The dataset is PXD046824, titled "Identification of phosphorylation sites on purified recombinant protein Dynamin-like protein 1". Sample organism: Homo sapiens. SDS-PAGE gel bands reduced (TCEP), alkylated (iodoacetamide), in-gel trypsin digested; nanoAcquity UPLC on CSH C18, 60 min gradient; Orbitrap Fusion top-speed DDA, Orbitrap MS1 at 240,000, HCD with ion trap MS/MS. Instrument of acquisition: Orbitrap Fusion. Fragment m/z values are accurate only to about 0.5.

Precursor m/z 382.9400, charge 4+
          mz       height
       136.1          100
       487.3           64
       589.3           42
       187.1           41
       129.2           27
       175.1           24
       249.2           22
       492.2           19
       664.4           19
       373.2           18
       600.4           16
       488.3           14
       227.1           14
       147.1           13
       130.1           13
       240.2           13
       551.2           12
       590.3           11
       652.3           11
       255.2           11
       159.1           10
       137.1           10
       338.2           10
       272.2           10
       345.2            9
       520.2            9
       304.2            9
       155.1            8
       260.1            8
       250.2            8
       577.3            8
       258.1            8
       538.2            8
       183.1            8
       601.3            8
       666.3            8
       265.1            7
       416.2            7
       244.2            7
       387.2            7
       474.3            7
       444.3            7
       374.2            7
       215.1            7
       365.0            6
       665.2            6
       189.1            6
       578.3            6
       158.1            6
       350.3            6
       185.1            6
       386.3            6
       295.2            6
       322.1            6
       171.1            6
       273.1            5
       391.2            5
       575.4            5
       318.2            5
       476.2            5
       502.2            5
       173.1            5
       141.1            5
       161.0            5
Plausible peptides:
* DRTYEVLPT[+79.9663]GGLK [0.90]
Modified residues: phosphorylation on T9; Formula: C64H106N17O24P; Precursor mass error: -1.7 ppm; Intensity explained: 30%; Order not fixed by the main ion series: D1-R2, Y4-L7, P8-G10
Assigned peaks:
- 136.1: imm(Y)
- 147.1: y1
- 159.1: y3++
- 187.1: b3++
- 244.2: a2
- 255.2: b2-NH3
- 260.1: y2
- 272.2: b2
- 345.2: a3
- 373.2: b3
- 652.3: y6